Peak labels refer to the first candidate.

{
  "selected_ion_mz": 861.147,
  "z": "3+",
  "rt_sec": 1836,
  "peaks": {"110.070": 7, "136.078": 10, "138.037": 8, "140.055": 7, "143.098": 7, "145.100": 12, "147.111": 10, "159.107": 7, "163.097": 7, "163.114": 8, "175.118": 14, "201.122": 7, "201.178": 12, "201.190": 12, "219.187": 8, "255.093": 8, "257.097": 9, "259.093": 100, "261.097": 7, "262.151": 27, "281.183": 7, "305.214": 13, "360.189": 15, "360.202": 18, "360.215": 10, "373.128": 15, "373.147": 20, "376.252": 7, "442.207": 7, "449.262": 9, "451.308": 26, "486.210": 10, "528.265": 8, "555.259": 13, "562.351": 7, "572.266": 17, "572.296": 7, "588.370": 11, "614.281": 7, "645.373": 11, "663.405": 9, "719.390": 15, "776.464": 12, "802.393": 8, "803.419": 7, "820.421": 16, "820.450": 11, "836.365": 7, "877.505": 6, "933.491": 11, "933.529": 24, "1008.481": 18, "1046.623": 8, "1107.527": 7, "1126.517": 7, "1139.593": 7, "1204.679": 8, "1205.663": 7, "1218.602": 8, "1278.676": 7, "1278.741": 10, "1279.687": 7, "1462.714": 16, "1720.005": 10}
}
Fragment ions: immonium H 110.070 | immonium Y 136.078 | tag ion 305.214 | b1 376.252 | y2 588.370 | b4 719.390 | b5 820.421 | b6 933.529 | b7 1046.623 | b9 1204.679 | y8 1278.676 | y8 M+1 1279.687
Best candidate: [iTRAQ8plex]-ALDDTIITGVPTTIDYHK[iTRAQ8plex] (very likely)
Mods: an iTRAQ 8-plex tag on the N-terminus and an iTRAQ 8-plex tag on K18
Theoretical neutral mass: 2580.4260 Da
Precursor neutral mass: 2580.419 Da
Order not fixed by the main ion series: L2-D4, T8-G9, P11-Y16, H17-K18

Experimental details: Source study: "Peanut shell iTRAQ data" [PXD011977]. The sample under study is from Arachis hypogaea. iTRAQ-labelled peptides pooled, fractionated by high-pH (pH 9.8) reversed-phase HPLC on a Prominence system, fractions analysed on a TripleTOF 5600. Sample conditions: run type: fraction series; material: shell; extract: high-pH reversed-phase peptide fraction; itraq channels: mixed treatment conditions. Protein cleavage by trypsin. Analysis was carried out on TripleTOF 5600.